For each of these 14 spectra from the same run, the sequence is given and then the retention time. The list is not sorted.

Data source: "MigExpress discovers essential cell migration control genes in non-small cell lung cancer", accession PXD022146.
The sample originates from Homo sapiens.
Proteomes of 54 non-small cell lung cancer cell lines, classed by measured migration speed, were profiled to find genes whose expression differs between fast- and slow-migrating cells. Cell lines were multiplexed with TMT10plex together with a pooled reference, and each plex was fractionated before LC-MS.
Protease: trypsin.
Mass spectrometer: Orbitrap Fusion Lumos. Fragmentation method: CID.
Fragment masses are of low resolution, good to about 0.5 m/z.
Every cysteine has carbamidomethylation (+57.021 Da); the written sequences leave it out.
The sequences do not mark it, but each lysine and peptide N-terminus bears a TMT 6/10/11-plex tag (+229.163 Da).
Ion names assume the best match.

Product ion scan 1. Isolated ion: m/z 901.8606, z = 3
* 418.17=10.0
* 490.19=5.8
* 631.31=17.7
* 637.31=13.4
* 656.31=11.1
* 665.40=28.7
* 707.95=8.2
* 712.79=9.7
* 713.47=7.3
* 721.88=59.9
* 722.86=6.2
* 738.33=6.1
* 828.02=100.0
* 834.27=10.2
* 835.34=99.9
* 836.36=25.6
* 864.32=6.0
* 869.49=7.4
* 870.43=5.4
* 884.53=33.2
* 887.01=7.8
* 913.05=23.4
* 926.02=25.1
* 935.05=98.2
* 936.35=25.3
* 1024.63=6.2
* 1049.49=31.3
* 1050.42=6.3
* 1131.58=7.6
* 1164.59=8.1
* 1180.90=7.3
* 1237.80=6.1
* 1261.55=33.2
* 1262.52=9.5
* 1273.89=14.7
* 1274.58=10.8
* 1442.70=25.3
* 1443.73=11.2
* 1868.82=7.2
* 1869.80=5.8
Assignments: y5^2 = 418.17, y2 = 490.19, y9^2 = 631.31, y3 = 637.31, b10-H2O^2 = 656.31, b10^2 = 665.40, b11-H2O^2 = 712.79, b11^2 = 721.88, y4 = 738.33, b13^2 = 828.02, y5 = 835.34, y5 iso1 = 836.36, b14^2 = 884.53, b15-H2O^2 = 926.02, b15^2 = 935.05, y6 = 936.35, b7 = 1024.63, y7 = 1049.49, y7 iso1 = 1050.42, y18^2 = 1131.58, y8 or b19^2 = 1164.59, y19^2 = 1180.90, y9 = 1261.55, y9 iso1 = 1262.52, b11 = 1442.70, b11 iso1 = 1443.73, b15 = 1868.82, b15 iso1 = 1869.80
Proposed sequence: LVALRLEMSSLPDLTPTFNK
Est. probability: 99%
Retention time: 49.7 min

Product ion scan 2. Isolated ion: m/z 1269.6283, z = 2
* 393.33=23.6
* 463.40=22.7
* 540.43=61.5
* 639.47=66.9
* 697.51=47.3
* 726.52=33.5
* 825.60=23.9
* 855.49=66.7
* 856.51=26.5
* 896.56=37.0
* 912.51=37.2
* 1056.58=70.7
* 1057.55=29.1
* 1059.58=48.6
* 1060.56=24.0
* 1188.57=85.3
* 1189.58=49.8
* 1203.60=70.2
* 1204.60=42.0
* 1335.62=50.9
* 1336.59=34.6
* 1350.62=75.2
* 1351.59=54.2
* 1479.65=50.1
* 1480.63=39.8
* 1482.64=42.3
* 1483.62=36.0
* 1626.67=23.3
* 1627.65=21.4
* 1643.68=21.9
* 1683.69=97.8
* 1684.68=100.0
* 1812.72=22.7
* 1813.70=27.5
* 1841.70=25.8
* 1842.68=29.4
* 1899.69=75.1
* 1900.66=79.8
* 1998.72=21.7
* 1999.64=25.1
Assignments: b1 = 393.33, y2 = 463.40, b2 = 540.43, b3 = 639.47, y4 = 697.51, b4 = 726.52, y5 = 825.60, b5 = 855.49, b5 iso1 = 856.51, y6 = 896.56, b6 = 912.51, y7 = 1056.58, y7 iso1 = 1057.55, b7 = 1059.58, b7 iso1 = 1060.56, b8 = 1188.57, b8 iso1 = 1189.58, y8 = 1203.60, y8 iso1 = 1204.60, b9 = 1335.62, b9 iso1 = 1336.59, y9 = 1350.62, y9 iso1 = 1351.59, y10 = 1479.65, y10 iso1 = 1480.63, b10 = 1482.64, b10 iso1 = 1483.62, y11 = 1626.67, y11 iso1 = 1627.65, y12 = 1683.69, y12 iso1 = 1684.68, y13 = 1812.72, b13 = 1841.70, b13 iso1 = 1842.68, y14 = 1899.69, y14 iso1 = 1900.66, y15 = 1998.72, y15 iso1 = 1999.64
Proposed sequence: YFVSEGFEFFCAQSFSK
Est. probability: 99%
Retention time: 51.5 min

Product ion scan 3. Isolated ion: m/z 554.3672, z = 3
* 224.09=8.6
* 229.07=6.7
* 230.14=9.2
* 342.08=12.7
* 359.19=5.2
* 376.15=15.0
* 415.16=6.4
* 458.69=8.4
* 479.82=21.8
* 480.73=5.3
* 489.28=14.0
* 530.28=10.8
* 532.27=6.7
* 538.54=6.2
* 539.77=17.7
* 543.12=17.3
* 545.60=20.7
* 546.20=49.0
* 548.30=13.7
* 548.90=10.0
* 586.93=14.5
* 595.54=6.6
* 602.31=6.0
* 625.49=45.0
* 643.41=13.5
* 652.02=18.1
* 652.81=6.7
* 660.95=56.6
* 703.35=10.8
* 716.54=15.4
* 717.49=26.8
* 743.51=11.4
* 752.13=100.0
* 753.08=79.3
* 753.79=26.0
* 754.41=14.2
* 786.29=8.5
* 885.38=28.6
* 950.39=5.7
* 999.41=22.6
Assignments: y1 = 376.15, b3^2 = 415.16, b4^2 = 479.82, y2 = 489.28, b5^2 = 530.28, parent-H2O^3 = 548.30, b6^2 = 586.93, y6^2 = 595.54, y3 = 602.31, y7^2 = 652.02, y4 = 703.35
Proposed sequence: ELKETLLK
Est. probability: 99%
Retention time: 30.4 min

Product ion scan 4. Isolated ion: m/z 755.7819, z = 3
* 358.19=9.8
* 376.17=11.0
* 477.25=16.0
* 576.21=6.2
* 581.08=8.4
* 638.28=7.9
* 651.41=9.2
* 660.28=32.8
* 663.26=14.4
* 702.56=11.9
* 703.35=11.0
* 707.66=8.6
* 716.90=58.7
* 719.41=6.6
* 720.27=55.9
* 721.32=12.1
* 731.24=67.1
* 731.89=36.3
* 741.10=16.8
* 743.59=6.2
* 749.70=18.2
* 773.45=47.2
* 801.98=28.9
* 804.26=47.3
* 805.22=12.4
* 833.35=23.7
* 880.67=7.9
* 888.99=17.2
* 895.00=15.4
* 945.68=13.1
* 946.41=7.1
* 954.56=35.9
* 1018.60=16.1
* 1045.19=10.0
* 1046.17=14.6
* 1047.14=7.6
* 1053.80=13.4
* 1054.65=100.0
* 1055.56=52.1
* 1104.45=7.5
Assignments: b1 or y1-H2O = 358.19, y1 = 376.17, y2 = 477.25, b3 = 576.21, b6^2 = 581.08, b8-H2O^2 = 651.41, b8^2 = 660.28, y3 = 663.26, b9^2 = 716.90, y4 = 720.27, y4 iso1 = 721.32, y9^2 = 731.24, parent-H2O^3 = 749.70, b10^2 = 773.45, b11^2 = 801.98, b5 = 804.26, b5 iso1 = 805.22, y5 = 833.35, y12^2 = 888.99, b12^2 = 895.00, b13^2 or y13-H2O^2 = 945.68, y6 = 946.41, y13^2 = 954.56, y8 = 1104.45
Proposed sequence: QMSIDKGTLIGWTK
Est. probability: 99%
Retention time: 37.3 min

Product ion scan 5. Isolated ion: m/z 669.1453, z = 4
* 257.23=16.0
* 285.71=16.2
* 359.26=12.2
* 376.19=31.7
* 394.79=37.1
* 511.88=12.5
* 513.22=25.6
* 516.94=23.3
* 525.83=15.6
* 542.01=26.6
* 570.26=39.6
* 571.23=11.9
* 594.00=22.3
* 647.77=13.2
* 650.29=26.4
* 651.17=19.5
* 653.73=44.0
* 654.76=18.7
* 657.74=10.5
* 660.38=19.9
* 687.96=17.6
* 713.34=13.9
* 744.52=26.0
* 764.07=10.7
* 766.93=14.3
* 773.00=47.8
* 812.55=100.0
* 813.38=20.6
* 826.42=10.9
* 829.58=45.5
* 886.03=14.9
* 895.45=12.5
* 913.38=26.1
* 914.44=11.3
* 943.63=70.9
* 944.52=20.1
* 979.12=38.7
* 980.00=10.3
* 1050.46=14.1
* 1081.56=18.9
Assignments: y2^2 = 257.23, y3^2 = 285.71, y4^2 or y1-NH3 = 359.26, y1 = 376.19, y5^2 = 394.79, y2 = 513.22, b7^2 = 525.83, y13^3 = 542.01, y3 = 570.26, y3 iso1 = 571.23, y9^2 = 594.00, y10^2 = 650.29, b10^2 = 687.96, b4 = 713.34, b11^2 = 744.52, y12^2 or b12-H2O^2 = 764.07, b19^3 = 766.93, b12^2 = 773.00, y13^2 = 812.55, b5 = 826.42, b13^2 = 829.58, b14^2 = 886.03, b6-H2O = 895.45, b6 = 913.38, b6 iso1 = 914.44, b15^2 = 943.63, b16^2 = 979.12, b7 = 1050.46, b18^2 = 1081.56
Proposed sequence: LLQELSHPNIIGLLDAFGHK
Est. probability: 99%
Retention time: 56.8 min

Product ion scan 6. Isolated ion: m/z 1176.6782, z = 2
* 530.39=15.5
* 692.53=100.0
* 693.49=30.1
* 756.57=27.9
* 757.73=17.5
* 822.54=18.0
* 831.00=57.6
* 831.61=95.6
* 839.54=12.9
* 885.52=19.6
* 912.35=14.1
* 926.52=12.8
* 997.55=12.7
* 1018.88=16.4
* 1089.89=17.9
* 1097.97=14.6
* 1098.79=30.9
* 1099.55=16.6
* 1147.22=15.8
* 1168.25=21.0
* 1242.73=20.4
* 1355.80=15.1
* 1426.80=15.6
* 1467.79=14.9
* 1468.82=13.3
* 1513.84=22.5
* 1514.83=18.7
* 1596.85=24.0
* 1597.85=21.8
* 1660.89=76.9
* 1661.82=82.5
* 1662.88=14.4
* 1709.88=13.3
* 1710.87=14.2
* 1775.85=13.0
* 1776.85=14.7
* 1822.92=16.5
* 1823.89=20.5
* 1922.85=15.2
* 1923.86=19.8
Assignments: y5 = 530.39, b4 = 692.53, b4 iso1 = 693.49, y7 = 756.57, y7 iso1 = 757.73, y13^2 = 831.00, b5 = 839.54, y8 = 885.52, b6 = 926.52, b7 = 997.55, y9 = 1242.73, y10 = 1355.80, y11 = 1426.80, b9 = 1467.79, b9 iso1 = 1468.82, y12 = 1513.84, y12 iso1 = 1514.83, b10 = 1596.85, b10 iso1 = 1597.85, y13 = 1660.89, y13 iso1 = 1661.82, b11 = 1709.88, b11 iso1 = 1710.87, y14 = 1775.85, y14 iso1 = 1776.85, b12 = 1822.92, b12 iso1 = 1823.89
Proposed sequence: SIFDFSALKELLSGPNR
Est. probability: 99%
Retention time: 57.8 min

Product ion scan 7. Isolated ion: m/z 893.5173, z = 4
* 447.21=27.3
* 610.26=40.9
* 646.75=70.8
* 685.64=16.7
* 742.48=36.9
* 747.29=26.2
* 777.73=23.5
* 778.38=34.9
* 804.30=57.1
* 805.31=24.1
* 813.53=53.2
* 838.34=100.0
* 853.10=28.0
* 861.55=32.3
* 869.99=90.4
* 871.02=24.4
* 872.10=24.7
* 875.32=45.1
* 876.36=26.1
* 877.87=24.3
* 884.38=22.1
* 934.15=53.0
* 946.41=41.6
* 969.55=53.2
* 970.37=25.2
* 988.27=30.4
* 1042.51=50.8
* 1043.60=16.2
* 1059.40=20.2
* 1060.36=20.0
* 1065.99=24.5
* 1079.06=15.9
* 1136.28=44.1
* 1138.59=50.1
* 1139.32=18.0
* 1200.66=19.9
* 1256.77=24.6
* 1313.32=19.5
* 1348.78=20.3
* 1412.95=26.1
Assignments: y2 = 447.21, y3 = 610.26, b9^2 = 742.48, y4 = 747.29, b10^2 = 778.38, y5 = 804.30, y5 iso1 = 805.31, b11^2 = 813.53, y14^2 = 853.10, b12^2 = 869.99, y6 = 875.32, y6 iso1 = 876.36, b6 = 884.38, b13^2 = 934.15, y7 = 946.41, b14^2 = 969.55, y8 = 1059.40, b26^3 = 1065.99, b16^2 = 1079.06, b17^2 = 1136.28, b18^2 = 1200.66, b19^2 = 1256.77, b20^2 = 1313.32, b21^2 = 1348.78, b23^2 = 1412.95
Proposed sequence: AINVQEEKIAALQAFADQLIAAGHYAK
Est. probability: 99%
Retention time: 56.1 min

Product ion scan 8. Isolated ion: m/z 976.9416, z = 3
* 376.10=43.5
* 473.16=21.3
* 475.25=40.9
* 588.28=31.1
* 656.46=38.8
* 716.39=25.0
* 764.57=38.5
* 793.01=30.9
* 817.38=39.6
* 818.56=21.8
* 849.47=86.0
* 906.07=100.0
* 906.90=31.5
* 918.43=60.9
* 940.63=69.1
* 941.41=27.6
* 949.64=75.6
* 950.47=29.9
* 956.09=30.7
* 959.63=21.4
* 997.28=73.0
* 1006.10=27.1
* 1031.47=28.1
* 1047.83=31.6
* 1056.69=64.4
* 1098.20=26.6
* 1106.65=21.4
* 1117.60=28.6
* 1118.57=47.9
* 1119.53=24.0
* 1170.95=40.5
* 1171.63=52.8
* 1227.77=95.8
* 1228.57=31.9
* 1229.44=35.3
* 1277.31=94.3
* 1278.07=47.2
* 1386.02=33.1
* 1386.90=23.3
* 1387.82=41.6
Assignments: y1 = 376.10, y2 = 475.25, y3 = 588.28, b8^2 = 656.46, y4 = 716.39, b10^2 = 764.57, b11^2 = 793.01, y5 = 817.38, y5 iso1 = 818.56, b12^2 = 849.47, b13^2 = 906.07, y6 = 918.43, b14-H2O^2 = 940.63, b14^2 = 949.64, b15^2 = 1006.10, y7 = 1031.47, b16^2 = 1056.69, b17-H2O^2 = 1098.20, y8 = 1118.57, y8 iso1 = 1119.53, b18^2 = 1171.63, b19^2 = 1227.77, y19^2 = 1229.44, b20^2 = 1277.31
Proposed sequence: LQALGKIESEGLLSLTTQLVK
Est. probability: 99%
Retention time: 56.8 min

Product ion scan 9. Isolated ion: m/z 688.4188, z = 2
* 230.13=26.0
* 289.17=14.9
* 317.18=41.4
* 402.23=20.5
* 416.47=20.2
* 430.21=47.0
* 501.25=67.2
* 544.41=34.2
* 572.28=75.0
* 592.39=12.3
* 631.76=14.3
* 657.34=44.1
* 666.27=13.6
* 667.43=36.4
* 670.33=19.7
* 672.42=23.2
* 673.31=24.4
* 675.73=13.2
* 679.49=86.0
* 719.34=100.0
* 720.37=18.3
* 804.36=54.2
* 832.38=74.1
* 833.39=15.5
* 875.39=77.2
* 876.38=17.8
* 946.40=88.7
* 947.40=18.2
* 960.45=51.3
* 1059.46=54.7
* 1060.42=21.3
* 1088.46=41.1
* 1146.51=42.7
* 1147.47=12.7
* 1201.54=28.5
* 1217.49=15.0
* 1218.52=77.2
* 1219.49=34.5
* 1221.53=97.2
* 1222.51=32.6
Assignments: a1 = 289.17, b1 = 317.18, a2 = 402.23, b2 = 430.21, b3 = 501.25, b4 = 572.28, y5 = 657.34, parent-H2O^2 = 679.49, b5 = 719.34, b5 iso1 = 720.37, y6 = 804.36, b6 = 832.38, b6 iso1 = 833.39, y7 = 875.39, y7 iso1 = 876.38, y8 = 946.40, y8 iso1 = 947.40, b7 = 960.45, y9 = 1059.46, y9 iso1 = 1060.42, b8 = 1088.46, b9 = 1201.54
Proposed sequence: SLAAFLQQLR
Est. probability: 99%
Retention time: 48.8 min

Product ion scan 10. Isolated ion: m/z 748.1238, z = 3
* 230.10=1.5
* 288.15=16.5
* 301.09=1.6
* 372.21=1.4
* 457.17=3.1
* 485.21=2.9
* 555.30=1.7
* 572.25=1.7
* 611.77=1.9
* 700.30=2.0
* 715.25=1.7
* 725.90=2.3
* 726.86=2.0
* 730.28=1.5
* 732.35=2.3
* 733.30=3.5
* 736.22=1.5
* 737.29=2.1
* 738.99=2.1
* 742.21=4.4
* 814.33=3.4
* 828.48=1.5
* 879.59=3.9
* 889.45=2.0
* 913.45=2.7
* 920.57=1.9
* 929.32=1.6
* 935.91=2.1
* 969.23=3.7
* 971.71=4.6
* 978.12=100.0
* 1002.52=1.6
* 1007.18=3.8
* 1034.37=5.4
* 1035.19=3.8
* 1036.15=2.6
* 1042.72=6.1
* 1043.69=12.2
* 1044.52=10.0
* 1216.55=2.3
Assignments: y2 = 288.15, b1 = 301.09, b2 = 372.21, b3 = 485.21, b4 = 572.25, b6 = 700.30, b7 = 814.33, y14^2 = 879.59, y5 = 889.45, b8 = 913.45, y15^2 = 935.91, b15-H2O^2 = 969.23, y16^2 = 971.71, b15^2 = 978.12, y6 = 1002.52, y8 = 1216.55
Proposed sequence: AALSGANVLTLIEKDIR
Est. probability: 99%
Retention time: 50.3 min

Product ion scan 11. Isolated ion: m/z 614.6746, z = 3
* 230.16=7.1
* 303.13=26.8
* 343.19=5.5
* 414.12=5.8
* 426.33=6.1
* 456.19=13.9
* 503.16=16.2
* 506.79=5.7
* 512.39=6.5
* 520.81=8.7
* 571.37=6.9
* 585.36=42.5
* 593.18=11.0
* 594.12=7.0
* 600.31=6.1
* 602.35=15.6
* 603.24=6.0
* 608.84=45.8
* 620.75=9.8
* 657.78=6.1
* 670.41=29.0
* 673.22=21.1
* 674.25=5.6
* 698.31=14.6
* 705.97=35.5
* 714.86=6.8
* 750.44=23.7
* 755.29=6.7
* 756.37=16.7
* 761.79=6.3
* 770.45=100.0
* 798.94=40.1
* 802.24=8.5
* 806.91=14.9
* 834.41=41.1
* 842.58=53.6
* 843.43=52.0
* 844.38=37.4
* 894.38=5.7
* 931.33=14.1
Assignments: y3 = 303.13, b1 = 343.19, b7^2 = 456.19, y5 = 503.16, b8^2 = 520.81, b9^2 or b4 = 585.36, y6 = 602.35, y6 iso1 = 603.24, parent-H2O^3 = 608.84, y13^2 = 657.78, b11^2 = 670.41, y7 = 673.22, y7 iso1 = 674.25, b5 = 698.31, b12^2 = 705.97, y14^2 = 714.86, y15^2 = 750.44, b6 = 755.29, b13^2 = 770.45, b14^2 = 798.94, y8 = 802.24, b15^2 = 834.41, b7-NH3 = 894.38, y9 = 931.33
Proposed sequence: LANGLGREEAVAEGAR
Est. probability: 99%
Retention time: 23.4 min

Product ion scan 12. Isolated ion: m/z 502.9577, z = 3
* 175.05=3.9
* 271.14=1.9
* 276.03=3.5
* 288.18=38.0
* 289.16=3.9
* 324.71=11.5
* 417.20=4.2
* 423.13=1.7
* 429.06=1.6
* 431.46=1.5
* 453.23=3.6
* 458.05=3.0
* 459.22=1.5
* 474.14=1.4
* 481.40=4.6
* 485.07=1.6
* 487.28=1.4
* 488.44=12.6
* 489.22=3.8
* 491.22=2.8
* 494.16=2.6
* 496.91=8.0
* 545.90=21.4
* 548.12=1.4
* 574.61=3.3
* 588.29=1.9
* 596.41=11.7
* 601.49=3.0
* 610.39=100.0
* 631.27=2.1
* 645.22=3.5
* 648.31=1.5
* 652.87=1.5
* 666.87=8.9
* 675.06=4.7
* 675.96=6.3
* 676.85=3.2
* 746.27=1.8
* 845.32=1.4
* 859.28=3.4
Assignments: y1 = 175.05, y2 = 288.18, b3^2 = 324.71, y3 = 417.20, b6^2 = 481.40, parent-H2O^3 = 496.91, b7^2 = 545.90, b8^2 = 610.39, b3-NH3 = 631.27, y5 = 645.22, b9^2 = 666.87, y7 = 859.28
Proposed sequence: FRDLTVEELR
Est. probability: 99%
Retention time: 30.1 min

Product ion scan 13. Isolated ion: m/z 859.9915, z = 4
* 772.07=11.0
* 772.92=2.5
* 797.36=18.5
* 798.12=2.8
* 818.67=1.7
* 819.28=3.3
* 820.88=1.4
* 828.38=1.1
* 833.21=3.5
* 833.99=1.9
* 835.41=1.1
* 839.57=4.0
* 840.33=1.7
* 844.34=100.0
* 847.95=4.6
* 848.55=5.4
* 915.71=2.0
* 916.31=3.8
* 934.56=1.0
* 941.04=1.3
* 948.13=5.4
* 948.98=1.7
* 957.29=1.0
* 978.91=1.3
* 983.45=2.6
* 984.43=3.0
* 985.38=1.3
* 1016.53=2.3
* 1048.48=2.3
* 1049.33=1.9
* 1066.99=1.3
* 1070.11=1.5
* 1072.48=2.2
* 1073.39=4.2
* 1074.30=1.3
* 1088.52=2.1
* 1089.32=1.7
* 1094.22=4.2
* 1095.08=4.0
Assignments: y12^2 = 772.07, y17^3 = 797.36, b12^2 = 948.13, y9 = 983.45, b7 = 1048.48, b7 iso1 = 1049.33
Proposed sequence: SM(+15.99)VEQLDKFLNDTTKPVGLLLSER
Est. probability: 99%
Retention time: 48.0 min

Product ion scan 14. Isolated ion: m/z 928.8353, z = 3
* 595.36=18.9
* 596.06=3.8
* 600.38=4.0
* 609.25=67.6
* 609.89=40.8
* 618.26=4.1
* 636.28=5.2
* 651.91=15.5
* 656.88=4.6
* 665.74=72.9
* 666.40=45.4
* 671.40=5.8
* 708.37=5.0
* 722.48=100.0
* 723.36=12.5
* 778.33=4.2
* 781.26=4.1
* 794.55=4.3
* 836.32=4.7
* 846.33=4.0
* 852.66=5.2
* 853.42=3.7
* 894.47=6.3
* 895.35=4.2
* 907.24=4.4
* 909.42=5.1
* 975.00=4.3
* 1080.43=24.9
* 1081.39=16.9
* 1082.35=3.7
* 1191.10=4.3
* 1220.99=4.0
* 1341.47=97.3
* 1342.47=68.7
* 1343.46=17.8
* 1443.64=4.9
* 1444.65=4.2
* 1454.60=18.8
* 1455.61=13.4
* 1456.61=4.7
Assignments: b8^2 = 609.25, b3 = 618.26, y5 = 636.28, b9^2 = 665.74, y11^2 = 671.40, b10^2 = 722.48, b4 = 781.26, y7 = 836.32, b5 = 894.47, b5 iso1 = 895.35, b13^2 = 909.42, b14^2 = 975.00, b7 = 1080.43, y9 = 1081.39, y9 iso1 = 1082.35, y11 = 1341.47, y11 iso1 = 1342.47, b10 = 1443.64, b10 iso1 = 1444.65, y12 = 1454.60, y12 iso1 = 1455.61
Proposed sequence: LQFYIGEHLLPYNMTVYQAVR
Est. probability: 99%
Retention time: 48.6 min